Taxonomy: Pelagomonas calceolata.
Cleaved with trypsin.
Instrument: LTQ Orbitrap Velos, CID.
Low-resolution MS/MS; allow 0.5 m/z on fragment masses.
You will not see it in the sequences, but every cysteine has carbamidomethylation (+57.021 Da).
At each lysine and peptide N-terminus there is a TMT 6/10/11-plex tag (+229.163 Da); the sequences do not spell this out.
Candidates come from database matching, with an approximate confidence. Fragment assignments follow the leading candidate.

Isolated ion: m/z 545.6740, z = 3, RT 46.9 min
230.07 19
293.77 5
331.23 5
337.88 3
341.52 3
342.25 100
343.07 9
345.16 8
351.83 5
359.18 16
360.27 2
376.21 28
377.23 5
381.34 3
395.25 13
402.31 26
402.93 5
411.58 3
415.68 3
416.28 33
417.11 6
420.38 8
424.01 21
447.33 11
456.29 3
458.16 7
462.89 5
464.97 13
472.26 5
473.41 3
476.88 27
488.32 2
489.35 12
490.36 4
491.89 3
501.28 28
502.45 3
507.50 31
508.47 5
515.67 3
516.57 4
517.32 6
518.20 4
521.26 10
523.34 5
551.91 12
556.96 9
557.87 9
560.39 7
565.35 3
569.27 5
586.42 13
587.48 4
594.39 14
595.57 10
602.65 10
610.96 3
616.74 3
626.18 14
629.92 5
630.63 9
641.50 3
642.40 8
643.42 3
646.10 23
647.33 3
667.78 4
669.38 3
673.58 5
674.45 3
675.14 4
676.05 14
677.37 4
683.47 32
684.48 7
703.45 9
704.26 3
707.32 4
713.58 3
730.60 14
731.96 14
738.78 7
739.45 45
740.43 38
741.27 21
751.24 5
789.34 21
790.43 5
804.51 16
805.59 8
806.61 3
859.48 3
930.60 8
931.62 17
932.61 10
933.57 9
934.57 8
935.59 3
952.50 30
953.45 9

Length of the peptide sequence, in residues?
Peptide length = 8 residues.

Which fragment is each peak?
345.16 = b1; 359.18 = y1-NH3; 360.27 = y1-NH3 13C; 376.21 = y1; 377.23 = y1 13C; 416.28 = b3(2+); 464.97 = b4(2+); 521.26 = b5(2+); 523.34 = y2; 556.96 = b6(2+); 594.39 = y3; 630.63 = b7(2+); 646.10 = y7(2+); 804.51 = y5; 805.59 = y5 13C

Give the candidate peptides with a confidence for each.
* DKEPLAFK, probability 0.99

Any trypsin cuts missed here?
1 found, after K2.

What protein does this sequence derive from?
DUF3456 domain-containing protein (PECAL_1P23570, A0A8J2WF14), residues 33 to 40.